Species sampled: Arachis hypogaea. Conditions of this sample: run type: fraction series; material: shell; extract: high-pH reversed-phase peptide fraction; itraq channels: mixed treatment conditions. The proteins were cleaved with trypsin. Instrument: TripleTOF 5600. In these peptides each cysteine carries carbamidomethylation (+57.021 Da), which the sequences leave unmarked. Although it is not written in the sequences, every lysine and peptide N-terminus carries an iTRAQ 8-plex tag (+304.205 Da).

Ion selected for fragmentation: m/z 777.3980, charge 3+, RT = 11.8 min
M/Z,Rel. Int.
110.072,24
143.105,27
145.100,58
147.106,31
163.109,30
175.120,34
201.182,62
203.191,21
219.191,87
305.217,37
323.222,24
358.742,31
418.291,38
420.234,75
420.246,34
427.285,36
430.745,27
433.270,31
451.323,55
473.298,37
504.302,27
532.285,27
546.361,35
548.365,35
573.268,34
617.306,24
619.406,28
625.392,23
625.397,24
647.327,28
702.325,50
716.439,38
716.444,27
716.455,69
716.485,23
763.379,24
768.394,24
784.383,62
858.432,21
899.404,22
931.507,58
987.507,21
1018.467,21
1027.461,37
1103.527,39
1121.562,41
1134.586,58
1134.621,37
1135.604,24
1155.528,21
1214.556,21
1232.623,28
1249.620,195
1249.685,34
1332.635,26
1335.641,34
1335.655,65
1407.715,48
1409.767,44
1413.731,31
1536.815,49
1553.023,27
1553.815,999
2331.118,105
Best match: LQANEAIMQQDHDNATAR [0.90]
Modifications: only the fixed ones | Elemental formula: C88[13C]7H156N31[15N]O34S | Precursor error: +14.3 ppm | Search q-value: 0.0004 | Precursor neutral mass: 2329.172 Da
Assigned peaks: {"175.120": "y1", "532.285": "y5", "647.327": "y6", "784.383": "y7", "899.404": "y8", "1027.461": "y9", "1155.528": "y10", "418.291": "b1", "546.361": "b2", "931.507": "b6", "1413.731": "b10-H2O", "110.072": "Imm-H", "305.217": "cleaved tag"}